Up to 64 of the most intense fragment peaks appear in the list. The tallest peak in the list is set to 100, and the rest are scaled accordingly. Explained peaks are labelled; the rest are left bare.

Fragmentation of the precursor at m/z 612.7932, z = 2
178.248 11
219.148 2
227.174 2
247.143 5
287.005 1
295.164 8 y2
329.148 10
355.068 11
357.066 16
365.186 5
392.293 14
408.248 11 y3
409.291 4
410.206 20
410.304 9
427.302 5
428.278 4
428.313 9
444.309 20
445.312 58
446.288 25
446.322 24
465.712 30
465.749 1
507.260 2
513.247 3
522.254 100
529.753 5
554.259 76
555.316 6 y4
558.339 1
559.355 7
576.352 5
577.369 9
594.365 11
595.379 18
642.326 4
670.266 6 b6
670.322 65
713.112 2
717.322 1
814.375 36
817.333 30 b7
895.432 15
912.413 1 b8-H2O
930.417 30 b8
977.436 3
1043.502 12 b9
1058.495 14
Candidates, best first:
* QEDPEAFLLY (confidence 90%)
Molecular formula: C57H81N11O19; Calculated monoisotopic mass: 1223.5710 Da; Error: +0.7 ppm; Explained intensity: 13%; Backbone bonds with an ion: 4 of 9; Species: Homo sapiens; Observed mass: 1223.572 Da
Likely also present: VFYPYPQYF, charge 2, m/z 612.29; its peaks: b2 247.14, y2 329.15, b3 410.21, b4 507.26, y4 554.26, b5 670.32, y5 717.32, y6 814.38, b7 895.43, y7 977.44, b8 1058.50

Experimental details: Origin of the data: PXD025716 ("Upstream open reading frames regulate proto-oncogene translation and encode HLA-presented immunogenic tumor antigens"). Organism of origin: Homo sapiens. Conditions of this sample: material: CD34-enriched hematopoietic progenitor cells from mobilized blood; clinical group: benign (no hematological malignancy); extract: HLA class I peptides (W6/32 immunoaffinity); method: nano-LC-MS/MS, Orbitrap Fusion Lumos, CID, positive. Take into account that no protease digestion was applied to these peptides. Method used for fragmentation: CID.